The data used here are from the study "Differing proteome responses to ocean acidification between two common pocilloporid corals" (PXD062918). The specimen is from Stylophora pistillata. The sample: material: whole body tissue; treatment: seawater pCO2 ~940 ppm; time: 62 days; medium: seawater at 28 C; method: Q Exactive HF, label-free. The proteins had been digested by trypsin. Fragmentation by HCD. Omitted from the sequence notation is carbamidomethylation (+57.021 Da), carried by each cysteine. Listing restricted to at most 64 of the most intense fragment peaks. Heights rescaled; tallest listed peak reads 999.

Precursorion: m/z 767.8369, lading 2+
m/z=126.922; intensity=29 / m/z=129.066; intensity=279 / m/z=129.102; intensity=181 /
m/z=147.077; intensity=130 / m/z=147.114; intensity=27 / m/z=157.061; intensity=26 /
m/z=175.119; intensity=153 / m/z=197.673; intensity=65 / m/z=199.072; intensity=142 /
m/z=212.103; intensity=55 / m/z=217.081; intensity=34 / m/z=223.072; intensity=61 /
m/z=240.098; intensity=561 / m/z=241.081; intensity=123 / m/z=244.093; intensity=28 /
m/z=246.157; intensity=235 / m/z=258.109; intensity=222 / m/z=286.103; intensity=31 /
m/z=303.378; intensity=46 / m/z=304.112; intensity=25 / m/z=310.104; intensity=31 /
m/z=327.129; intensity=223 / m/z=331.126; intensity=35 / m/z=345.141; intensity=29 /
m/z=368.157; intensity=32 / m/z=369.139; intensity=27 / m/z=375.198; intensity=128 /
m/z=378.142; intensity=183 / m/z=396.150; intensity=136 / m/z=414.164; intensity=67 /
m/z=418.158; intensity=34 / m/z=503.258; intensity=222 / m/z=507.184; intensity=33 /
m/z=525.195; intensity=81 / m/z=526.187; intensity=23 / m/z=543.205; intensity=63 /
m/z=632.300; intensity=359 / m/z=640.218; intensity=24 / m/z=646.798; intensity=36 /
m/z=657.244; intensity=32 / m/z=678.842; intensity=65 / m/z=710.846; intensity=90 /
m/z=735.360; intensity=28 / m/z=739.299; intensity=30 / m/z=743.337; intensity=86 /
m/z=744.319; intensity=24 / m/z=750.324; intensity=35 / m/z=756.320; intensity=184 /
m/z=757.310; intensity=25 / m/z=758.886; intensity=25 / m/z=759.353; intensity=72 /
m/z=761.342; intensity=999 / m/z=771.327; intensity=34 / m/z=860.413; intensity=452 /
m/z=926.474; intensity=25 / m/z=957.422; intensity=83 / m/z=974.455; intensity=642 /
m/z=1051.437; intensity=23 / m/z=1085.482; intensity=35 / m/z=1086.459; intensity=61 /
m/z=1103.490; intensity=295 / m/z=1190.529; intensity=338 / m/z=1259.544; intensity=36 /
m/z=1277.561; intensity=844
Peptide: EQSSENVEEQEAR
Chance of being right: 99%
Also possible: none in contention
Formula: C59H95N19O29
Theoretical neutral mass: 1533.6543 Da
Precursor mass error: +3.2 ppm
Bond coverage: 11 of 12
Order taken from the database: E1-Q2
Ions assigned:
- 761.342: y6
- 1277.561: y11
- 974.455: y8
- 240.098: b2-H2O
- 860.413: y7
- 632.300: y5
- 1190.529: y10
- 1103.490: y9
- 246.157: y2
- 327.129: b3-H2O
- 503.258: y4
- 258.109: b2
- 756.320: b7-H2O
- 175.119: y1
- 199.072: SE-H2O internal
- 375.198: y3
- 241.081: b2-NH3
- 743.337: y6-H2O
- 957.422: y8-NH3
- 414.164: b4-H2O
- 543.205: b5-H2O
- 1259.544: y11-H2O
- 331.126: SEN internal
- 1085.482: y9-H2O
- 217.081: SE internal
- 418.158: SSEN internal
- 657.244: b6-H2O
- 286.103: SSE-H2O internal
- 345.141: b3
- 244.093: EN internal
- 304.112: SSE internal
- 744.319: y6-NH3